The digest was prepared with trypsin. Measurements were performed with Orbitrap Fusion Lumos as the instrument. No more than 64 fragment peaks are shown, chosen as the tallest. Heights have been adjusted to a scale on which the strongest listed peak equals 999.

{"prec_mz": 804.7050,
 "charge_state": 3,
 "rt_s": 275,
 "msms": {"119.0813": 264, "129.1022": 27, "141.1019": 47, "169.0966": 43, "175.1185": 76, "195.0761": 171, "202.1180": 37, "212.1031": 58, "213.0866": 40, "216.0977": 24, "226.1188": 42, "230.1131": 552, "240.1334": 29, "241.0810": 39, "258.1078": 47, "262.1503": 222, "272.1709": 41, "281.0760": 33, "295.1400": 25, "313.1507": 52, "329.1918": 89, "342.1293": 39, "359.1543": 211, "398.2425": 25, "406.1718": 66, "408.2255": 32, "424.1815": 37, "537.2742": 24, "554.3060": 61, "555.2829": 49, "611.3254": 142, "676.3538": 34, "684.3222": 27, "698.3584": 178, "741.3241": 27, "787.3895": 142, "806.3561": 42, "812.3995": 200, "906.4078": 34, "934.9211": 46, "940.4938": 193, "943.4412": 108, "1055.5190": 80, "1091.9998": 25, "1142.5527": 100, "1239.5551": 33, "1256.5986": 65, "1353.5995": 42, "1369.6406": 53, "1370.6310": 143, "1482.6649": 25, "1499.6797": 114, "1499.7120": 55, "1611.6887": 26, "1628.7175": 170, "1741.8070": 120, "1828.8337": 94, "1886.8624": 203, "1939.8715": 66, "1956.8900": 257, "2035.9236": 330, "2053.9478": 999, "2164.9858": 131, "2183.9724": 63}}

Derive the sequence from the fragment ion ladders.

A precursor at m/z 804.7050 with charge 3+ means a neutral mass of 2411.093 Da.

We read the y series from the C-terminus, starting from water plus a proton (19.018):
y1 175.1185: +156.1007 = R
y2 272.1709: +97.0524 = P
y3 329.1918: +57.0209 = G
y5 554.3060: +225.1142 = a gap that fits P + Q (order open)
y6 611.3254: +57.0194 = G
y7 698.3584: +87.0330 = S
y8 812.3995: +114.0411 = N
y9 940.4938: +128.0943 = K
y10 1055.5190: +115.0252 = D
y11 1142.5527: +87.0337 = S
y12 1256.5986: +114.0459 = N
y13 1370.6310: +114.0324 = N
y14 1499.6797: +129.0487 = E
y15 1628.7175: +129.0378 = E
y16 1741.8070: +113.0895 = L/I
y17 1828.8337: +87.0267 = S
y 1956.8900: +128.0563 = a gap that fits Q, or A + G (order open)
y 2053.9478: +97.0578 = P
Last y -> MH+ (whole peptide): 358.15 = a gap, not read here

Reading the b ions from the N-terminus, with a proton (1.007) as the start:
b2 230.1131: +229.1058 = a gap that fits Q + T (order open)
b3 359.1543: +129.0412 = E

Together the steps give (229.1058 Da)EP(128.0563 Da)SLEENNSDKNSG(225.1142 Da)GPR, with each open stretch written as its mass. L = Leu or Ile.

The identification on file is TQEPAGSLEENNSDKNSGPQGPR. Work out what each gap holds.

TQ accounts for the 229.1058 gap (calc. 229.106).
AG accounts for the 128.0563 gap (calc. 128.059).
PQ accounts for the 225.1142 gap (calc. 225.111).
Total: 2411.095 Da calculated, 2411.093 Da from the precursor.

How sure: 99%
Peak assignments:
- internal PA-28, 141.1019
- internal PA, 169.0966
- y1, 175.1185
- a2, 202.1180
- b2-18, 212.1031
- b2-17, 213.0866
- internal AGS, 216.0977
- internal PQ, 226.1188
- b2, 230.1131
- internal QE, 258.1078
- y2, 272.1709
- internal PAGS, 313.1507
- y3, 329.1918
- b3-17, 342.1293
- b3, 359.1543
- y5-17, 537.2742
- y5, 554.3060
- y6, 611.3254
- y7, 698.3584
- y15-17(2+), 806.3561
- y8, 812.3995
- y17-17(2+), 906.4078
- y18-17(2+), 934.9211
- y9, 940.4938
- y18(2+), 943.4412
- y10, 1055.5190
- y21(2+), 1091.9998
- y11, 1142.5527
- y12, 1256.5986
- y13-17, 1353.5995
- y13, 1370.6310
- y14-17, 1482.6649
- y14, 1499.6797
- y15-17, 1611.6887
- y15, 1628.7175
- y16, 1741.8070
- y17, 1828.8337
- y19-17, 1939.8715
- y19, 1956.8900
- y20-18, 2035.9236
- y20, 2053.9478
- y21-18, 2164.9858